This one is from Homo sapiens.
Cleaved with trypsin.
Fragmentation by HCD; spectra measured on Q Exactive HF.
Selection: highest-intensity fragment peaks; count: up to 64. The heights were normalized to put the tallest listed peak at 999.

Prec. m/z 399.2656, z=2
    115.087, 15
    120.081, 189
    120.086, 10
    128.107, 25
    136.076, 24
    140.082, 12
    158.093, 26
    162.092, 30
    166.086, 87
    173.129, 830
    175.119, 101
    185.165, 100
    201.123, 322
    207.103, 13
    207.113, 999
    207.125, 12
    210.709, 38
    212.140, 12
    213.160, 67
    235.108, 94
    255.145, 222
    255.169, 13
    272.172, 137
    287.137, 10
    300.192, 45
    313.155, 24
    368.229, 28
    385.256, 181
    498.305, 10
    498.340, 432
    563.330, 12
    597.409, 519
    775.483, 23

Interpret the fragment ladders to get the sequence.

In neutral form, the 2+ precursor at m/z 399.2656 has a mass of 796.517 Da.

The y series goes from the C-terminus, and its starting value is water plus a proton (19.018):
y1 175.119: +156.101 = R
y2 272.172: +97.053 = P
y3 385.256: +113.084 = L/I
y4 498.340: +113.084 = L/I
y5 597.409: +99.069 = V
How far from the last y ion to MH+? 200.11 = tentatively L/I + S, or T + V, order unknown

b-ion ladder, read starting at the N-terminus, from a single proton (1.007):
b2 201.123: +200.116 = tentatively L/I + S, or T + V, order unknown
b3 300.192: +99.069 = V

These singly charged ions give only part of the sequence: {200.116}VLLPR. Mass does not tell L from I, so L stands for either.

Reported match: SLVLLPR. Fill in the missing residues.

200.116: SL, 200.116 by calculation
Whole peptide: calculated 796.517 Da, measured 796.517.

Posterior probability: 99%
Peak assignments:
y1 175.119
y2 272.172
y3 385.256
y4 498.340
y5 597.409
b2 201.123
b3 300.192
y1-NH3 158.093
y2-NH3 255.145
y3-NH3 368.229
a2 173.129
LV-CO internal 185.165
LV internal 213.160